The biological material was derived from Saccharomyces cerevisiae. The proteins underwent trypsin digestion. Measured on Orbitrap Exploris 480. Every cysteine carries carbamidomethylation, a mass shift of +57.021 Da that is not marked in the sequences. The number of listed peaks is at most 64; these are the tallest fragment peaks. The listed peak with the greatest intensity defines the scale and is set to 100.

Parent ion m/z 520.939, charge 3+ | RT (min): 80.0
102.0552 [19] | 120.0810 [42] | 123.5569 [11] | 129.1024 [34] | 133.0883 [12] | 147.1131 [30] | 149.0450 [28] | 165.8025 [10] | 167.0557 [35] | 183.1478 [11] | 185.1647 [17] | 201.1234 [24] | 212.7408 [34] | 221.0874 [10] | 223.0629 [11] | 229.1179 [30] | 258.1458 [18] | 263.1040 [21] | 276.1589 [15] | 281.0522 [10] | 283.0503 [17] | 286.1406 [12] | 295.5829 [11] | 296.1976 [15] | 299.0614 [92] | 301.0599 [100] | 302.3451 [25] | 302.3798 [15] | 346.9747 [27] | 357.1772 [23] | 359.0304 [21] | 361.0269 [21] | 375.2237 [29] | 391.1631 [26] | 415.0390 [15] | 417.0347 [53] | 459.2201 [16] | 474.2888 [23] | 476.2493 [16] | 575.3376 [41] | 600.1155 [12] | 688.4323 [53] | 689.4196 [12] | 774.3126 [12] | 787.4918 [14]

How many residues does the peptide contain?
The peptide has 14 residues.

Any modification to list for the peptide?
None to report.

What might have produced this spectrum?
IDATDEEVITVVEK
ID confidence: firm, 99%

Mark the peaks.
147.11 y1
276.16 y2
375.22 y3
474.29 y4
575.34 y5
688.43 y6
787.49 y7
229.12 b2
774.31 b7
129.10 y1-H2O
258.15 y2-H2O
201.12 a2
102.06 imm(E)

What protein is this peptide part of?
Iron-sulfur clusters transporter ATM1, mitochondrial (ATM1, P40416), residues 535 to 548.

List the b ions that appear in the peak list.
b2 and b7.

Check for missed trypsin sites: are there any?
There are none.